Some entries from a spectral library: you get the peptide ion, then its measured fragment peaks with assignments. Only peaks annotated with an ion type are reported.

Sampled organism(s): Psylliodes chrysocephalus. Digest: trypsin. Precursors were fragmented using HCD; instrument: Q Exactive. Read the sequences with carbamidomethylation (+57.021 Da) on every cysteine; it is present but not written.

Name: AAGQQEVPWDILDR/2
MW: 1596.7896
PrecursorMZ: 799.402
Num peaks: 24
115.087 4 a2
143.081 9 b2
175.119 13 y1
186.087 8 int. GQ
257.124 7 int. QQ
258.108 6 int. QE
314.145 4 int. GQQ
328.161 8 b4
357.176 5 int. QEV
403.230 5 y3
443.188 4 int. GQQE
456.221 5 b5
516.314 10 y4
568.234 4 b6-NH3
585.261 8 b6
631.344 4 y5
667.307 4 b7-NH3
684.332 8 b7
897.451 4 y7-NH3
914.473 100 y7
1013.541 18 y8
1142.584 18 y9
1253.617 5 y10-NH3
1270.644 13 y10
ID confidence: very strong

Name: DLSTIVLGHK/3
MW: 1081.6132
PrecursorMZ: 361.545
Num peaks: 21
84.081 7 imm(K-NH3)
86.097 100 imm(L/I)
110.072 5 imm(H)
129.102 11 y1-H2O
130.086 7 y1-NH3
147.113 17 y1
161.092 10 int. ST-CO
187.144 12 int. TI-CO
189.087 12 int. ST
195.088 8 int. GH
201.123 85 a2
215.139 6 int. TI
229.118 12 b2
308.172 5 int. LGH
333.718 4 y6^2+
341.193 17 y3
399.186 6 b4-H2O
427.758 5 y8^2+
454.277 25 y4
553.346 23 y5
666.430 13 y6
ID confidence: very strong